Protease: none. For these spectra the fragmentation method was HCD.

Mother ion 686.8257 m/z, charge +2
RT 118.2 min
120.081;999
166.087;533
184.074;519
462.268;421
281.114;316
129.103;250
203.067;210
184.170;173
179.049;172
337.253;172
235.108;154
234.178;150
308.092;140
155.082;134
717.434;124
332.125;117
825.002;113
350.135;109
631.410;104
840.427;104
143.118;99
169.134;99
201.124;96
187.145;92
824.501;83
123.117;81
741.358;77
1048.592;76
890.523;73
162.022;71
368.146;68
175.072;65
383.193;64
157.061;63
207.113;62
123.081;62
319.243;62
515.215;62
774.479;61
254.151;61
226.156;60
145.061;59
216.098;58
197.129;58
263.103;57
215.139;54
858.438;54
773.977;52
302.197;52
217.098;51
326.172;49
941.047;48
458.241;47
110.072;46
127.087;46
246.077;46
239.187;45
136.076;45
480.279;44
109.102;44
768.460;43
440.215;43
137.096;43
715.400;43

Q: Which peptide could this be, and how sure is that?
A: GPVEGAFTVFSDF - confident, 99%

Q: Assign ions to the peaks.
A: imm F at 120.081 | a2 at 127.087 | b2 at 155.082 | y1 at 166.087 | a3 at 226.156 | b3 at 254.151 | y2-H2O at 263.103 | y2 at 281.114 | int PVE at 326.172 | y3-H2O at 350.135 | y3 at 368.146 | b4 at 383.193 | b5 at 440.215 | y4 at 515.215 | b8-H2O at 741.358 | b9-H2O at 840.427 | b9 at 858.438

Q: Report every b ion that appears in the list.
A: b2, b3, b4, b5 and b9.

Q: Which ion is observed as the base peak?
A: That's imm F at m/z 120.081, in other words the immonium ion of phenylalanine.

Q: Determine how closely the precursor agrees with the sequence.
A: With a calculated m/z of 686.8246, the error comes to +1.6 ppm.